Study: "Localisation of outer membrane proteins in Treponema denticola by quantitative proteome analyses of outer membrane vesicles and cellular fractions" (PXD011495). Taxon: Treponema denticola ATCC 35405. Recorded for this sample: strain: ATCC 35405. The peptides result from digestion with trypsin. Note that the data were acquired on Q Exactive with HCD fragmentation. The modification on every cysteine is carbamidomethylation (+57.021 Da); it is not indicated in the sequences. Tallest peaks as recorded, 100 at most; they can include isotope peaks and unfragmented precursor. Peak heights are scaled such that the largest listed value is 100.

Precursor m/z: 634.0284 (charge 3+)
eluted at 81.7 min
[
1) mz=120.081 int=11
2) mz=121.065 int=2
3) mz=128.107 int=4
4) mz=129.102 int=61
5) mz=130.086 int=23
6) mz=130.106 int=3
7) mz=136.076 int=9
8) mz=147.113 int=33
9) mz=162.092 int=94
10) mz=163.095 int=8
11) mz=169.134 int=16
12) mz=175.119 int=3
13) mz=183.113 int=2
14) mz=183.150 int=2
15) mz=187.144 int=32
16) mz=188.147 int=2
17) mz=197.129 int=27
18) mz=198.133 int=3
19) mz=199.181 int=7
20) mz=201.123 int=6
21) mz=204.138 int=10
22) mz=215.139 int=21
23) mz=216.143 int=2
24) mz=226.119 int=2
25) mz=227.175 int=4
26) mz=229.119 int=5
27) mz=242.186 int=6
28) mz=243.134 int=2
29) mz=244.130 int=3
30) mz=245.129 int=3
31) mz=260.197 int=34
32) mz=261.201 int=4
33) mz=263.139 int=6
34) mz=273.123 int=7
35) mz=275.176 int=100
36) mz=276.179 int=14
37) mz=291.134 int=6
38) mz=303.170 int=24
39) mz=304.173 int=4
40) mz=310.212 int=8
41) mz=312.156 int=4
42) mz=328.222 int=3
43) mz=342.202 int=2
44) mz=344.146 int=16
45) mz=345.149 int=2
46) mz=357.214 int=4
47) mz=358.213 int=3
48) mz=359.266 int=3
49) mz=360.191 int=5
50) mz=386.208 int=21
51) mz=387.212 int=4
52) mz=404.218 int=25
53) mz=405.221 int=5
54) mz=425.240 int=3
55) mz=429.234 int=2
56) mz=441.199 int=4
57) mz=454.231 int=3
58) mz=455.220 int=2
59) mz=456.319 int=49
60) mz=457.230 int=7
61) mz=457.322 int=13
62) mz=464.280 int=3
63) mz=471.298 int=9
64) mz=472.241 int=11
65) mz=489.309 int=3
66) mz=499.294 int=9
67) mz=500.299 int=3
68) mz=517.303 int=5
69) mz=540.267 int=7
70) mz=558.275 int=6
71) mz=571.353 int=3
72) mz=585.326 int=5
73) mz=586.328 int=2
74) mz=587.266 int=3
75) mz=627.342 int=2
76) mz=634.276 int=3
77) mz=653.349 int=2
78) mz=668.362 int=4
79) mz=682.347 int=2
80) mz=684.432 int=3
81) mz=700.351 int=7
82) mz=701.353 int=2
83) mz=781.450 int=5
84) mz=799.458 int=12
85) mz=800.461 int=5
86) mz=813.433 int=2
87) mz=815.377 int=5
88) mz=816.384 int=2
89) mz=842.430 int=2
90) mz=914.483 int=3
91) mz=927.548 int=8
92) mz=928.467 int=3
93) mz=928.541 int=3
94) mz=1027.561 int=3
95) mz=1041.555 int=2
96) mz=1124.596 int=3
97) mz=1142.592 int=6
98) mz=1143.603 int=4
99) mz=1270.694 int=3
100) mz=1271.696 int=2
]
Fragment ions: 129.102: y1-H2O; 130.086: y1-NH3; 130.106: y1-H2O M+1; 136.076: Y immonium; 147.113: y1; 169.134: int PV-CO; 187.144: int TL-CO; 188.147: int TL-CO M+1; 197.129: int PV; 198.133: int PV M+1; 199.181: int LI-CO; 201.123: int ID-CO; 215.139: int TL; 216.143: int TL M+1; 227.175: int LI; 229.119: int ID; 242.186: y2-H2O; 244.130: int KD; 260.197: y2; 261.201: y2 M+1; 275.176: a2; 276.179: a2 M+1; 303.170: b2; 304.173: b2 M+1; 310.212: int PVI; 312.156: int DPV; 328.222: int TLI; 342.202: int LID; 344.146: int IDD; 345.149: int IDD M+1; 357.214: int DIK; 359.266: y3; 386.208: b3-H2O; 387.212: b3-H2O M+1; 404.218: b3; 405.221: b3 M+1; 425.240: int LDPV; 441.199: int DLDP; 456.319: y4; 457.230: int LIDD; 457.322: y4 M+1; 464.280: y8^2; 472.241: int DDIK; 489.309: a4; 499.294: b4-H2O; 500.299: b4-H2O M+1; 517.303: b4; 684.432: y6; 781.450: y7-H2O; 799.458: y7; 800.461: y7 M+1; 842.430: b7-H2O; 927.548: y8; 1270.694: y11; 1271.696: y11 M+1
Candidates:
1. [+26.0157]-LYTLIDDIKDLDPVIK (confidence 90%)
PTMs: an acetaldehyde adduct on the N-terminus
Error: +1.5 ppm
Backbone bonds with an ion: 11 of 15
Neutral mass: 1899.063 Da